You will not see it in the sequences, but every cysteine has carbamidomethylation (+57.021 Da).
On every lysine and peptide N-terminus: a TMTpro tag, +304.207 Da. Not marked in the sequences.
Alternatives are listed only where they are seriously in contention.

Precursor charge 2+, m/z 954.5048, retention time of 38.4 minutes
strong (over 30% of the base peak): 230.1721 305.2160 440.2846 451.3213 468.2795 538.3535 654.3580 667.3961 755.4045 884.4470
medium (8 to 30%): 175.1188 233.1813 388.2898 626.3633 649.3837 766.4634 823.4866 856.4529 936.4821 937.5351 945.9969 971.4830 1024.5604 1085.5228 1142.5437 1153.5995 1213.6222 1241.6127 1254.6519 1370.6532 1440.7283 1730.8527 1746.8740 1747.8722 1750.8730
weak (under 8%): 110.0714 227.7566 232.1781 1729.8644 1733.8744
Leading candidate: YWTESNGVESK, near certain
Chemical formula: C73[13C]14H132N16[15N]4O27
Precursor mass error: +1.5 ppm
Matched intensity: 78%
Bonds covered: 10 of 10
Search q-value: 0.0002
Neutral mass: 1906.995 Da
Peak identities: {"tag ion": 305.2160, "a1": 440.2846, "y1": 451.3213, "b1": 468.2795, "y2": 538.3535, "a2": 626.3633, "y3-H2O": 649.3837, "b2": 654.3580, "y3": 667.3961, "b3": 755.4045, "y4": 766.4634, "y5": 823.4866, "a4": 856.4529, "b4": 884.4470, "y6": 937.5351, "precursor-NH3 2+": 945.9969, "b5": 971.4830, "y7": 1024.5604, "b6": 1085.5228, "b7": 1142.5437, "y8": 1153.5995, "a8": 1213.6222, "b8": 1241.6127, "y9": 1254.6519, "b9": 1370.6532, "y10": 1440.7283}

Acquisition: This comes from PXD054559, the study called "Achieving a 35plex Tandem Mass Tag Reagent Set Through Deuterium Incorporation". Sample organism: Homo sapiens. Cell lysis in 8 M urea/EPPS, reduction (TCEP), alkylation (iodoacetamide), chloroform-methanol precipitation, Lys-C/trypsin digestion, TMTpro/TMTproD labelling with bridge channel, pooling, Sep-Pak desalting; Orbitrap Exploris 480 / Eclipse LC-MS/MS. Conditions of this sample: material: cells. Peptides were produced with trypsin as the protease. The experiment used HCD for fragmentation.